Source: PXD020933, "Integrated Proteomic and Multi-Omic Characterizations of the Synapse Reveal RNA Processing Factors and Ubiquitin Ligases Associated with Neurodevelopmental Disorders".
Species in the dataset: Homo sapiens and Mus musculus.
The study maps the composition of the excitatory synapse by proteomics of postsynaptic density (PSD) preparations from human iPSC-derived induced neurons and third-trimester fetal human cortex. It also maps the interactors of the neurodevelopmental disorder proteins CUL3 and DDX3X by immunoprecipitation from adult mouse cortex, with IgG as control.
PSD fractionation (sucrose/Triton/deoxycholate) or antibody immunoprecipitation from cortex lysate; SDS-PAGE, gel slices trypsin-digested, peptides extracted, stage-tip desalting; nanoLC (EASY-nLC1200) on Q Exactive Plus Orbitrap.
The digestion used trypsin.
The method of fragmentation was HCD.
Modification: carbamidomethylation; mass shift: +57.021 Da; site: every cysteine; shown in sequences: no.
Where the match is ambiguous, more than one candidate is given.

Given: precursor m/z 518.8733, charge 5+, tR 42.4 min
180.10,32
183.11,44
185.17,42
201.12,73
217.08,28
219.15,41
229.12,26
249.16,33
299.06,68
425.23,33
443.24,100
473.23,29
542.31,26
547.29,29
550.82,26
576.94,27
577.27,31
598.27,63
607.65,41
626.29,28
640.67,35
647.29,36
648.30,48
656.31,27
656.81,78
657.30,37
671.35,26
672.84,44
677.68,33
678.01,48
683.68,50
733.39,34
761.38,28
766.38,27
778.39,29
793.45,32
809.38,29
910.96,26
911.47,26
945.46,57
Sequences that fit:
- RGQTVEVLERPHDKPDWCLVR [0.90]
Modifications: only the fixed ones
Chemical formula: C112H180N36O33S
Theoretical neutral mass: 2589.3234 Da
Precursor error: +2.6 ppm
Bond coverage: 6 of 20
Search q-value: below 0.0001
Order not shown by the fragments: R1-T4, L8-K14, P15-D16, W17-R21
Peak identities: b4-H2O (425.23), b4 (443.24), y7++ (473.23), b5 (542.31), y14+++ (607.65), y15+++ (640.67), b6 (671.35), y16+++ (683.68), y5 (733.39), y14++ (910.96), y7 (945.46)